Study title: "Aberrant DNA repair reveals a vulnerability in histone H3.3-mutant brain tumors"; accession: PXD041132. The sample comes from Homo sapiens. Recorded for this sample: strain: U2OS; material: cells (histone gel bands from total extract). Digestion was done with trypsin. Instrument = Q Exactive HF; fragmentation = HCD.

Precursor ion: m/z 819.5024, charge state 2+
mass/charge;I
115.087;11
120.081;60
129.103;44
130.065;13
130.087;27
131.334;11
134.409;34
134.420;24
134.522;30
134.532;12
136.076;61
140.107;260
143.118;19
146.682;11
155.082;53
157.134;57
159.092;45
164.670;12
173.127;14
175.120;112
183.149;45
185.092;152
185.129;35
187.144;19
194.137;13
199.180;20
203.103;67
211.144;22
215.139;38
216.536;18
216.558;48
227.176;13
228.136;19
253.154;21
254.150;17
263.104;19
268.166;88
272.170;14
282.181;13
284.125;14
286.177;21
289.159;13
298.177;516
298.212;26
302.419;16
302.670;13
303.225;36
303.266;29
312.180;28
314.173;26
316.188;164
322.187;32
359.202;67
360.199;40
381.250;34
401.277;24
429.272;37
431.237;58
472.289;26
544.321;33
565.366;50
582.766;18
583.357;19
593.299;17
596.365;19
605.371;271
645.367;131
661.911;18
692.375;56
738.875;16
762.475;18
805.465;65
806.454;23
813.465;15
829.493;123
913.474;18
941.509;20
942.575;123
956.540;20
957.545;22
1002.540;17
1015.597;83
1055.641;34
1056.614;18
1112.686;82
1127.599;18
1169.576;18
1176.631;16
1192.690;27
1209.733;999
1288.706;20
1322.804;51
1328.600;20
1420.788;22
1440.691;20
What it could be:
1) TTLLPGLLK[+56.0262]TIAANR (90%)
Formula: C74H132N20O21 | Calculated mass: 1636.9876 Da | Explained intensity: 65% | Backbone bonds with an ion: 12 of 14 | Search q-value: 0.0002 | Observed mass: 1636.990 Da
Peak labels: 155.082 int. PG, 157.134 int. IA-CO, 175.120 y1, 183.149 int. LP-CO, 185.092 b2-H2O, 185.129 int. IA, 187.144 int. TL-CO, 199.180 int. LL-CO, 203.103 b2, 211.144 int. LP, 215.139 int. TL, 227.176 int. LL, 268.166 int. LPG, 286.177 int. K[+56.0262]T, 289.159 y2, 298.177 b3-H2O, 298.212 int. LK[+56.0262], 316.188 b3, 360.199 y3, 381.250 int. LLPG, 401.277 a4, 429.272 b4, 431.237 y4, 544.321 y5, 596.365 y11-H2O(2+), 605.371 y11(2+), 645.367 y6, 661.911 y12(2+), 829.493 y7, 942.575 y8, 1112.686 y10, 1209.733 y11